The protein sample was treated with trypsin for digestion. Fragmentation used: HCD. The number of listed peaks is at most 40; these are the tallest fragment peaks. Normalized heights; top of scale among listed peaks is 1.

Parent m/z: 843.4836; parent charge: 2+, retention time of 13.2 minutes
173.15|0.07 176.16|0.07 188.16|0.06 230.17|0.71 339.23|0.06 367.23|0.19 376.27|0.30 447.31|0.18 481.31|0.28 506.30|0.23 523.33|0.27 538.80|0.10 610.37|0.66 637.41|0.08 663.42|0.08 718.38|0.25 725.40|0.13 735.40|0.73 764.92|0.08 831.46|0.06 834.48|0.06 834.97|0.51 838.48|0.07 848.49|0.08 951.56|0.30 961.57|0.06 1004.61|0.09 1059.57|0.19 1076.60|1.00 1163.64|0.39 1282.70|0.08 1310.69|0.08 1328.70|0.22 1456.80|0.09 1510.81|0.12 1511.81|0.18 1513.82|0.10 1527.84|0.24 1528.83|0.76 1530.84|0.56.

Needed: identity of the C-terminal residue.
K (lysine).

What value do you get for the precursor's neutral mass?
It comes to 1684.953 Da, via (m/z − 1.00728) × 2.

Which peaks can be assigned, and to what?
376.27: y1 +K(+229.16)
447.31: y2 +A
610.37: y3 +Y
725.40: y4 +D
838.48: y5 +I
951.56: y6 +L
1163.64: y8 +PD
367.23: b1 +(+229.16)-H
523.33: b2 +R
735.40: b4 +PD
848.49: b5 +L
961.57: b6 +I
1076.60: b7 +D
538.80: b7^2+
1310.69: b9 +YA
506.30: b2-NH3
718.38: b4-NH3
831.46: b5-NH3
1059.57: b7-NH3
339.23: a1
1282.70: a9
834.48: precursor-H2O^2+
834.97: precursor-NH3^2+
230.17: tag ion

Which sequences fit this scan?
#1 (+229.16)-HRPDLIDYAK(+229.16) (99%)

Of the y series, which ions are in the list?
y1, y2, y3, y4, y5, y6 and y8.